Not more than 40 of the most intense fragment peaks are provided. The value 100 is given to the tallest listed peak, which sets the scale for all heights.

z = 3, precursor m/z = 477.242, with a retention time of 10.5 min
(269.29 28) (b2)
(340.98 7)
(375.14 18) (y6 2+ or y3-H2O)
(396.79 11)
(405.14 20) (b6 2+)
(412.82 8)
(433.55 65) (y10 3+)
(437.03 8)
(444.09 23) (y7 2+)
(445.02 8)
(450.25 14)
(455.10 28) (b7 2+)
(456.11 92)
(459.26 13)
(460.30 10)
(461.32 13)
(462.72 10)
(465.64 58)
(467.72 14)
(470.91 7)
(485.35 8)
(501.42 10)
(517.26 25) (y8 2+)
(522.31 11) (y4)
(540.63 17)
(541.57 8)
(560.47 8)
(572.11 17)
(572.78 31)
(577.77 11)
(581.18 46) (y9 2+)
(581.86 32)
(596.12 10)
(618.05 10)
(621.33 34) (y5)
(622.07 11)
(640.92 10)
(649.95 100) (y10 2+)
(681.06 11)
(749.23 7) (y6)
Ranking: {"MHQFHKVEM(ox)VK": 0.99}
PTMs: oxidation on M9
Formula: C63H100N18O16S2
Bonds covered: 7 of 10
Source protein: Serine--tRNA ligase (serS, A0A2T5IIC9)
Position in protein: 279-289
Taxon: Trichococcus patagoniensis

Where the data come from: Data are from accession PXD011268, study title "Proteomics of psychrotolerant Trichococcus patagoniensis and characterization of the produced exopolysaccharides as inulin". Source species: Trichococcus patagoniensis. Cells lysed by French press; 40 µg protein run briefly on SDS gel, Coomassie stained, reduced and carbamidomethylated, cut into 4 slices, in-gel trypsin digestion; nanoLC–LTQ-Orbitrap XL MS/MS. Digestion protease: trypsin. For these spectra the fragmentation method was CID. Fragment masses are of low resolution, good to about 0.5 m/z.